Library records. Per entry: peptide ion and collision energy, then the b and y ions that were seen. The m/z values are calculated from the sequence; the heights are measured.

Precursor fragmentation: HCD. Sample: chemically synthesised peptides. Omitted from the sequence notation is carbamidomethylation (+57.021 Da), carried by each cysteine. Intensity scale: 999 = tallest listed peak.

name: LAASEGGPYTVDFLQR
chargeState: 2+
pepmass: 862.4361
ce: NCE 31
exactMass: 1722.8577
175.119 275 "y(1)"
185.128 860 "b(2)"
256.166 349 "b(3)"
303.178 240 "y(2)"
343.198 175 "b(4)"
416.262 191 "y(3)"
472.240 63 "b(5)"
529.262 37 "b(6)"
563.330 554 "y(4)"
569.798 203 "y(9)²⁺"
586.283 62 "b(7)"
598.309 55 "y(10)²⁺"
626.820 44 "y(11)²⁺"
678.357 521 "y(5)"
691.341 34 "y(12)²⁺"
734.857 32 "y(13)²⁺"
770.376 27 "y(14)²⁺"
777.425 410 "y(6)"
846.399 30 "b(9)"
878.473 522 "y(7)"
1041.536 128 "y(8)"
1138.589 783 "y(9)"
1195.611 488 "y(10)"
1252.632 999 "y(11)"
1381.675 285 "y(12)"
1468.707 190 "y(13)"
1539.744 115 "y(14)"

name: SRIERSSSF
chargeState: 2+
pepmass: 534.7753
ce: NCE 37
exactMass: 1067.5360
166.086 712 "y(1)"
244.140 233 "b(2)"
253.118 543 "y(2)"
321.688 376 "b(5)²⁺"
340.150 32 "y(3)"
357.224 66 "b(3)"
365.204 149 "b(6)²⁺"
408.720 106 "b(7)²⁺"
413.209 33 "y(7)²⁺"
452.236 384 "b(8)²⁺"
486.267 306 "b(4)"
491.259 85 "y(8)²⁺"
583.283 302 "y(5)"
712.326 506 "y(6)"
825.410 999 "y(7)"

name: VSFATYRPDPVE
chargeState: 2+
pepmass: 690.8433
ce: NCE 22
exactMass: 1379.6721
148.060 371 "y(1)"
187.108 448 "b(2)"
247.129 77 "y(2)"
334.176 344 "b(3)"
344.182 621 "y(3)"
405.213 511 "b(4)"
459.209 30 "y(4)"
488.740 23 "y(8)²⁺"
506.261 156 "b(5)"
519.256 60 "b(9)²⁺"
524.259 237 "y(9)²⁺"
556.261 610 "y(5)"
567.783 597 "b(10)²⁺"
597.793 795 "y(10)²⁺"
617.317 667 "b(11)²⁺"
641.309 219 "y(11)²⁺"
669.324 74 "b(6)"
712.362 380 "y(6)"
825.425 513 "b(7)"
875.426 668 "y(7)"
922.478 14 "b(8)"
976.473 999 "y(8)"
1037.505 422 "b(9)"
1047.510 688 "y(9)"
1134.558 121 "b(10)"
1194.579 308 "y(10)"
1233.626 154 "b(11)"
1281.611 160 "y(11)"

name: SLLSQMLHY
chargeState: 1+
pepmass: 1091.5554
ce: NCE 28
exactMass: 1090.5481
201.123 44 "b(2)"
314.207 57 "b(3)"
319.140 999 "y(2)"
432.224 376 "y(3)"
529.298 104 "b(5)"
563.265 274 "y(4)"
660.339 487 "b(6)"
691.323 92 "y(5)"
773.423 281 "b(7)"
778.355 278 "y(6)"
891.439 129 "y(7)"
910.482 996 "b(8)"

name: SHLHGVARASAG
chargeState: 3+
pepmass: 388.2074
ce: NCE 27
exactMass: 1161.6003
147.076 96 "y(2)"
225.098 483 "b(2)"
238.124 379 "b(4)²⁺"
266.635 199 "b(5)²⁺"
316.169 54 "b(6)²⁺"
338.182 239 "b(3)"
413.220 250 "y(9)²⁺"
429.738 52 "b(8)²⁺"
461.247 75 "y(5)"
465.257 146 "b(9)²⁺"
469.762 134 "y(10)²⁺"
475.241 52 "b(4)"
508.773 301 "b(10)²⁺"
532.284 999 "y(6)"
538.291 73 "y(11)²⁺"
544.291 66 "b(11)²⁺"
631.352 241 "y(7)"
688.374 601 "y(8)"
825.433 77 "y(9)"